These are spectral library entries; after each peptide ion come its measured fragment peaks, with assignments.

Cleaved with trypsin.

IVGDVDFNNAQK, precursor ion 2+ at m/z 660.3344
84.090	30	?
86.104	100	?
120.085	20	Imm-F
177.117	15	?
185.172	67	?
205.107	15	?
213.173	42	?
235.113	15	?
258.139	15	?
258.160	38	?
262.125	19	?
272.131	24	?
300.130	16	?
300.161	13	?
311.184	14	?
315.151	19	?
329.196	24	?
338.150	20	?
346.213	24	y3
385.213	23	b4
387.153	16	internal GDVD
447.232	12	?
460.260	15	y4
574.312	34	y5
584.245	12	?
588.286	12	?
643.323	11	?
687.328	11	?
704.341	8	y6-NH3
721.337	17	?
759.259	8	?
798.299	11	?
802.307	13	?
816.318	16	?
833.354	8	?
833.414	11	?
836.385	26	y7
918.432	11	y8-NH3
932.405	8	?
1050.505	11	y9
1107.488	64	y10
1107.567	19	?
1206.563	8	y11
Assignment confidence: confident